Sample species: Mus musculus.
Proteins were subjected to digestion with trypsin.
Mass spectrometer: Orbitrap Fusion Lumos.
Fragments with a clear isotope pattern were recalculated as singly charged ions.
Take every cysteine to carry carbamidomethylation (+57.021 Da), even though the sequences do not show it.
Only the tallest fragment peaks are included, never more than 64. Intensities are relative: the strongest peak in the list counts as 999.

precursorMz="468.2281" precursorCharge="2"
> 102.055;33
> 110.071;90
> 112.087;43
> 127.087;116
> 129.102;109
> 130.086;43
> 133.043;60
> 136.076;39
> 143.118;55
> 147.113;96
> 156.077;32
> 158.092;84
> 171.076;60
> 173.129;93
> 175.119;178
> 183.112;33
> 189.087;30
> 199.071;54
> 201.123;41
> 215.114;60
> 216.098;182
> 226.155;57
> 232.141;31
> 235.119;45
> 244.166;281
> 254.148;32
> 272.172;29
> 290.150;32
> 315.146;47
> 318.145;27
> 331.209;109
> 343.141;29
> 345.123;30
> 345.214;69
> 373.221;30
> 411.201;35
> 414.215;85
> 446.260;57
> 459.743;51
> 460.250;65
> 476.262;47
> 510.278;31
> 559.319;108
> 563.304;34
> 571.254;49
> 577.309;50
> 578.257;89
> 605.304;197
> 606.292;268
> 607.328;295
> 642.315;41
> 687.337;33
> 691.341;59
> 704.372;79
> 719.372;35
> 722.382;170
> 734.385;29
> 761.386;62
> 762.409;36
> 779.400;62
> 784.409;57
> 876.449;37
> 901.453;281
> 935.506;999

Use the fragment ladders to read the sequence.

The neutral mass of the precursor (m/z 468.2281, 2+) is 934.442 Da.

y series, read from the C-terminus, beginning at water plus a proton (19.018):
y1 147.113: +128.095 = K
y2 244.166: +97.053 = P
y3 345.214: +101.048 = T
y4 446.260: +101.046 = T
y5 606.292: +160.032 = C(+57.02)
y6 719.372: +113.080 = L/I
MH+ - last y ion: 216.08 = a gap that may be D + T, or E + S (this step gives no order)

Putting the steps together: <gap 216.08>LCTTPK. This is not a full sequence. Mass does not tell L from I, so L stands for either.

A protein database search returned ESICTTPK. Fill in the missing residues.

216.08: ES, 216.075 by calculation
Its calculated mass is 934.443 Da, and the precursor gives 934.442.

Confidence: near certain
Peak labels: 147.113 (y1) | 244.166 (y2) | 345.214 (y3) | 446.260 (y4) | 606.292 (y5) | 719.372 (y6) | 129.102 (y1-18) | 130.086 (y1-17) | 226.155 (y2-18) | 199.071 (b2-18) | 102.055 (a1) | 189.087 (a2) | 133.043 (imm(C(cam)))